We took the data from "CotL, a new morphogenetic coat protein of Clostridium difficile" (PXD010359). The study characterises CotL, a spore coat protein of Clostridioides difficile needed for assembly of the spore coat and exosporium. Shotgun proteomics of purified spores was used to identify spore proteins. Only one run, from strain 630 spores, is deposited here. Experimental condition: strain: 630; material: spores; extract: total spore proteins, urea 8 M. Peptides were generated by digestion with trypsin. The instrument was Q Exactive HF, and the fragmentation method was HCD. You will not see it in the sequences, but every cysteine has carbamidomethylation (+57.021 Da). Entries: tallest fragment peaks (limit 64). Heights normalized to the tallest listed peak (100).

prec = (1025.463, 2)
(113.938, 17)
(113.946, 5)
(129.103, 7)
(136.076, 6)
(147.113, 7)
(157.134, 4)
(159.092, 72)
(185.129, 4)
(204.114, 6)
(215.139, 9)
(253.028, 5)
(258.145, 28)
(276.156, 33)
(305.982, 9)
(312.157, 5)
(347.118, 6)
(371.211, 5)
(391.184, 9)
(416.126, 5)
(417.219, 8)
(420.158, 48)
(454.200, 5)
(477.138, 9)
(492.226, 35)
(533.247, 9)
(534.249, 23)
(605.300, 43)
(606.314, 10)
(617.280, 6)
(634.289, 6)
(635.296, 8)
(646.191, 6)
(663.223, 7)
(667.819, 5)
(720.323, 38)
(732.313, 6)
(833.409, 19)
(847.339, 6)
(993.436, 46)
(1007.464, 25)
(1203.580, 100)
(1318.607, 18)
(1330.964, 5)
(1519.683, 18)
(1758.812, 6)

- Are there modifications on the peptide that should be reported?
  Nope.

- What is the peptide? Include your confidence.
  ALWCSNDPICIDSTGQGR 0.99

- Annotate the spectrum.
  y_4+ = 417.219; y_6+ = 605.300; y_7+ = 720.323; y_8+ = 833.409; y_9+ = 993.436; y_11+ = 1203.580; y_12+ = 1318.607; y_14+ = 1519.683; b_2+ = 185.129; b_3+ = 371.211; b_6+ = 732.313; b_7+ = 847.339; a_2+ = 157.134; int WC = 347.118; int CSND = 477.138; Imm-W = 159.092